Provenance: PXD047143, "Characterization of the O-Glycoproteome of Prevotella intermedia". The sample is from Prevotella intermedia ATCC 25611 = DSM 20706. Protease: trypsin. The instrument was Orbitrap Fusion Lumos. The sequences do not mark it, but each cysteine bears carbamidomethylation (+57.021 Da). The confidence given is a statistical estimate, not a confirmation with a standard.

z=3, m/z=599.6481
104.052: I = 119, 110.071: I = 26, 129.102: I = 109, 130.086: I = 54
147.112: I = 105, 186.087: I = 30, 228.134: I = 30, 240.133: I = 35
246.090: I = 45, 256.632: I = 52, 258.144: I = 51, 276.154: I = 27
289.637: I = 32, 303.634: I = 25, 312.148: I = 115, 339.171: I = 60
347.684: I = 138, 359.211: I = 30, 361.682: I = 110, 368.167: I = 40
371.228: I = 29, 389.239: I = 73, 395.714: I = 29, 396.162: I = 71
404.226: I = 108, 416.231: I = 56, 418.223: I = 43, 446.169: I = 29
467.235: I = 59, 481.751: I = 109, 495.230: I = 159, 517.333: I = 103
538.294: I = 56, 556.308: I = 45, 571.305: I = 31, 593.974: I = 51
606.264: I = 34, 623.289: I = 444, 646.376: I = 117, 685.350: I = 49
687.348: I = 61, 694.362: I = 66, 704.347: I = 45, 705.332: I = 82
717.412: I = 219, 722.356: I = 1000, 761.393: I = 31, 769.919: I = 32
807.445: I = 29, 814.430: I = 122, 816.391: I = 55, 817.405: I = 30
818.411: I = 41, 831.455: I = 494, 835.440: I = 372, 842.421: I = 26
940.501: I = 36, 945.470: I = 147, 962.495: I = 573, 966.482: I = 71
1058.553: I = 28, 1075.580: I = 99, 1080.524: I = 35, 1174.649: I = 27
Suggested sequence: SGNHVQVIMNAEKLEK (prob. 99%)
PTMs: none; Molecular formula: C76H129N23O25S; Monoisotopic mass: 1795.9251 Da; Precursor error: -1.4 ppm; Matched intensity: 89%; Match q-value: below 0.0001; Precursor neutral mass: 1795.922 Da
Ions assigned: y1 147.112 | y2 276.154 | y3 389.239 | y4 517.333 | y5 646.376 | y6 717.412 | y6++ 359.211 | y7 831.455 | y7++ 416.231 | y8 962.495 | y8++ 481.751 | y9 1075.580 | y9++ 538.294 | y10 1174.649 | y13++ 769.919 | b4 396.162 | b5 495.230 | b6 623.289 | b6++ 312.148 | b7 722.356 | b7++ 361.682 | b8 835.440 | b8++ 418.223 | b9 966.482 | b10 1080.524 | b14++ 761.393 | y1-H2O 129.102 | y1-NH3 130.086 | y2-H2O 258.144 | y3-H2O 371.228 | y7-NH3 814.430 | y8-NH3 945.470 | y9-NH3 1058.553 | b6-NH3 606.264 | b6-NH3++ 303.634 | b7-H2O 704.347 | b7-NH3 705.332 | b8-NH3 818.411 | b15-NH3++ 817.405 | a4 368.167 | a5 467.235 | a7 694.362 | a8 807.445 | p-NH3+++ 593.974 | int. NA 186.087 | int. VQ 228.134 | int. MN 246.090 | int. MNAE 446.169 | imm. M 104.052 | imm. H 110.071